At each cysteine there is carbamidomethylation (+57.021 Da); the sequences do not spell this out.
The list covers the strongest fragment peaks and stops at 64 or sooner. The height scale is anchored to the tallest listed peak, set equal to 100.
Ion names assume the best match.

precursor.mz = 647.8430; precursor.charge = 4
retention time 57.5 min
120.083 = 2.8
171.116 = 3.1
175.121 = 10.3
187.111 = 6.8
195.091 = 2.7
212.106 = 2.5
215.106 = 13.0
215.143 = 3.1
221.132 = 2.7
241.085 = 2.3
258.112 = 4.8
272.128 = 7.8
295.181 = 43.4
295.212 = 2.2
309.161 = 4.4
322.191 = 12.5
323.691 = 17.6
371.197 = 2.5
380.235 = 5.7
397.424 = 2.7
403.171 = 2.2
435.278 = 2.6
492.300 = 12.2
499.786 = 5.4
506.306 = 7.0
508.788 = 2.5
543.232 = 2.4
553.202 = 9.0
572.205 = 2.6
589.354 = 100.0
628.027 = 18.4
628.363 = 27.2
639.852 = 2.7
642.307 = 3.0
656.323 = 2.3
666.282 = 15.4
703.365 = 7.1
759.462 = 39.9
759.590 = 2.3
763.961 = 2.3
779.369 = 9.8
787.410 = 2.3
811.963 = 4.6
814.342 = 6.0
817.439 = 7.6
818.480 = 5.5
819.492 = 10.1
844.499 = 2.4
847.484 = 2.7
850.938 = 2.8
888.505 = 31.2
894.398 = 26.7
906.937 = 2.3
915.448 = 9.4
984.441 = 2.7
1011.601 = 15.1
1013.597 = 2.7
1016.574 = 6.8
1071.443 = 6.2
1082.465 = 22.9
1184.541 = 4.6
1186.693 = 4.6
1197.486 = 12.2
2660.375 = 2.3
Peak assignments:
175.121	y1 +R
322.191	y2 +F
435.278	y3 +L
492.300	y4 +G
589.354	y5 +P
295.181	y5^2+
323.691	y6^2+ +G
759.462	y7 +L
380.235	y7^2+
888.505	y8 +E
1016.574	y9 +Q
508.788	y9^2+
499.786	y9-H2O^2+
171.116	GL internal
212.106	GPG internal
215.143	TL internal
258.112	QE internal
371.197	LQE internal
120.083	imm. F
ID: (carb)-GRLHTLHLDRCGLQELGPGLFR
Posterior probability: 0.90
Monoisotopic mass: 2587.3554 Da; Precursor mass error: -4.8 ppm; Explained intensity: 50%; Bonds covered: 9 of 21; From protein: Reticulon-4 receptor (RTN4R, Q9BZR6); Organism: Homo sapiens; Precursor neutral mass: 2587.343 Da

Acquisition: Sampled organism(s): Homo sapiens. Precursors were fragmented using HCD.